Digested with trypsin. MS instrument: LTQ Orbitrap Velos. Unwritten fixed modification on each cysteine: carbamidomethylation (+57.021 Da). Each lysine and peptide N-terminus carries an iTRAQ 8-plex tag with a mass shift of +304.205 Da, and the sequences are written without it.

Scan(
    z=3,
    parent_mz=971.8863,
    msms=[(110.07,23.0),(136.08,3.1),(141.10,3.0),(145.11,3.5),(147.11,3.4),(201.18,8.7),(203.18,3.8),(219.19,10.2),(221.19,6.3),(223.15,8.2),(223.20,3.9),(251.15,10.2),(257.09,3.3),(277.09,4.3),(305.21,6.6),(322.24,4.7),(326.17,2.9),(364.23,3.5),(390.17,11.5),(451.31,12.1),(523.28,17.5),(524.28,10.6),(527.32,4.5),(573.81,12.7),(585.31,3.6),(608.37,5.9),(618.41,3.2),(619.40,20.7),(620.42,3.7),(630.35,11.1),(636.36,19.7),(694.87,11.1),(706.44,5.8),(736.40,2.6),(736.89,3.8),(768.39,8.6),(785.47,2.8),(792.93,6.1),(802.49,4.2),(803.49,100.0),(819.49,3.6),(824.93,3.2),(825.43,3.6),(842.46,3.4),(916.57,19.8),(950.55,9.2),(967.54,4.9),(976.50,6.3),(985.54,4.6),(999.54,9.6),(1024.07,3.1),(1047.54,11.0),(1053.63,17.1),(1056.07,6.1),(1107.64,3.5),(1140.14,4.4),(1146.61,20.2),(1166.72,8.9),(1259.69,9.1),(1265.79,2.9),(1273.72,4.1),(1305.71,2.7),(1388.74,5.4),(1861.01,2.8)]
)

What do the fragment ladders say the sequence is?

Given a precursor m/z of 971.8863 and a charge of 3+, the neutral mass equals 2912.637 Da.

y ladder, starting at 19.018 for water plus a proton, read from the C-terminus:
y1 451.31: +432.29 = K(+304.21)
y3 619.40: +168.09 = a gap that may be A + P (this step gives no order)
y4 706.44: +87.04 = S
y5 803.49: +97.05 = P
y6 916.57: +113.08 = L/I
y7 1053.63: +137.06 = H
y8 1166.72: +113.09 = L/I
y9 1265.79: +99.07 = V
Final y -> MH+: 1647.85 = an unread stretch

b series from the N-terminal end, starting value H+ (1.007):
b? 523.28: +522.27 = a gap that may be A + M(+15.99), or M + S, after taking off the terminal +304.21 (this step gives no order)
b? 636.36: +113.08 = L/I
b? 976.50: +340.14 = an unread stretch
b? 1047.54: +71.04 = A
b? 1146.61: +99.07 = V
b? 1259.69: +113.08 = L/I
b? 1388.74: +129.05 = E
b? 1861.01: +472.27 = an unread stretch

Joining the ladders at b 1388.74 and y 1265.79: 260.12 = a gap that may be L/I + M(+15.99), or P + Y (this step gives no order)

Together the steps give <522.27>L<340.14>AVLE<260.12>VLHLPS<168.09>K, with each open stretch written as its mass. Read L as L or I.

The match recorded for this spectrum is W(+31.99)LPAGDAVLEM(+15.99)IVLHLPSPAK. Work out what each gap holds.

522.27: (+304.21)-W(+31.99), 522.275 by calculation
340.14: PAGD, 340.138 by calculation
260.12: M(+15.99)I, 260.119 by calculation
168.09: PA, 168.090 by calculation
Whole peptide: calculated 2912.630 Da, measured 2912.637.

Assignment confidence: 90%
Assigned peaks: imm. H 110.07 | LH-CO internal 223.15 | LH internal 251.15 | EM(+15.99) internal 277.09 | cleaved tag 305.21 | LHL internal 364.23 | LEM(+15.99) internal 390.17 | y1 451.31 | b1 523.28 | y7^2+ 527.32 | a2 608.37 | y3 619.40 | b2 636.36 | y4 706.44 | y5-H2O 785.47 | y5 803.49 | y6 916.57 | p-CH4SO^3+ 950.55 | b6 976.50 | b15^2+ 999.54 | b7 1047.54 | y7 1053.63 | b16^2+ 1056.07 | b8 1146.61 | y8 1166.72 | b9 1259.69 | y9 1265.79 | b10 1388.74 | b14 1861.01